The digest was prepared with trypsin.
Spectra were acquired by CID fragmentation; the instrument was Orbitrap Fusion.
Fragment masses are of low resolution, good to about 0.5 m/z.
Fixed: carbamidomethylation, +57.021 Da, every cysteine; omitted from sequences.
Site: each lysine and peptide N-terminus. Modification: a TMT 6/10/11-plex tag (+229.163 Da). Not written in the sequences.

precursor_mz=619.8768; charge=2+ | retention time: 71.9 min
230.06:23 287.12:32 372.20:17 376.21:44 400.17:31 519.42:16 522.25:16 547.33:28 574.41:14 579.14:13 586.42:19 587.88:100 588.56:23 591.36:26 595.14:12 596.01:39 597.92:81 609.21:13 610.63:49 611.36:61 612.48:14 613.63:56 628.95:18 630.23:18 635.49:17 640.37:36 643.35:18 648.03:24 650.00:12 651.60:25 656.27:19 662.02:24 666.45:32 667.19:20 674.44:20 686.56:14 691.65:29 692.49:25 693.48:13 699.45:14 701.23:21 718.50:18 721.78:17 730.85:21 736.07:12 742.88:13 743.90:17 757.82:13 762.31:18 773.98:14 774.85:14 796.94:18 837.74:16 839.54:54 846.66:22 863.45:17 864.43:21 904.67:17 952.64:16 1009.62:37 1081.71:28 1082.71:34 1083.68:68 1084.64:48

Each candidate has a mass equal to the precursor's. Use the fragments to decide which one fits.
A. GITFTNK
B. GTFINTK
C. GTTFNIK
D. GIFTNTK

Pick D, GIFTNTK. The b and y ion matches total 8 for A, 7 for B, 4 for C and 11 for D.

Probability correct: 99%
Annotation:
  287.12 b1
  372.20 a2
  376.21 y1
  400.17 b2
  519.42 a3
  547.33 b3
  591.36 y3
  610.63 parent-18^2+
  762.31 b5
  839.54 y5
  863.45 b6
  952.64 y6